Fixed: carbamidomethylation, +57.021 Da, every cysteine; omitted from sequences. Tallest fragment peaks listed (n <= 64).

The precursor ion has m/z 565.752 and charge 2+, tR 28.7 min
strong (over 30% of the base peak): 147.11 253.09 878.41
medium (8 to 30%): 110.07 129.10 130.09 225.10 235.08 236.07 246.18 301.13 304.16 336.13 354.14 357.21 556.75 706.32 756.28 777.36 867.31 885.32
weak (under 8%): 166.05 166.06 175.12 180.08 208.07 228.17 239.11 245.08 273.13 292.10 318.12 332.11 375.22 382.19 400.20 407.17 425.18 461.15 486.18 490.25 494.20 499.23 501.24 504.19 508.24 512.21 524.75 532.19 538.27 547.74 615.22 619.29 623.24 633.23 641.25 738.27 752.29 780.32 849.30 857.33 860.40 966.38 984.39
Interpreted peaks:
- 147.11: y1 +K
- 246.18: y2 +V
- 375.22: y3 +E
- 490.25: y4 +D
- 619.29: y5 +E
- 706.32: y6 +S
- 777.36: y7 +A
- 878.41: y8 +T
- 508.24: y9^2 +H
- 253.09: b2 +DH
- 354.14: b3 +T
- 425.18: b4 +A
- 512.21: b5 +S
- 641.25: b6 +E
- 756.28: b7 +D
- 885.32: b8 +E
- 984.39: b9 +V
- 129.10: y1-H2O
- 130.09: y1-NH3
- 228.17: y2-H2O
- 357.21: y3-H2O
- 860.40: y8-H2O
- 499.23: y9-H2O^2
- 235.08: b2-H2O
- 336.13: b3-H2O
- 407.17: b4-H2O
- 494.20: b5-H2O
- 623.24: b6-H2O
- 738.27: b7-H2O
- 867.31: b8-H2O
- 966.38: b9-H2O
- 225.10: a2
- 857.33: a8
- 556.75: precursor-H2O^2
- 239.11: internal HT
- 245.08: internal ED
- 332.11: internal SED
- 461.15: internal SEDE
- 110.07: imm H
Candidate: DHTASEDEVK, confident
PTMs: none | Formula: C45H71N13O21 | Calculated monoisotopic mass: 1129.4887 Da | Intensity explained: 80% | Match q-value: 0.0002

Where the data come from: For digestion, trypsin was used. The measurements used Orbitrap Exploris 480 as the mass spectrometer and HCD for fragmentation.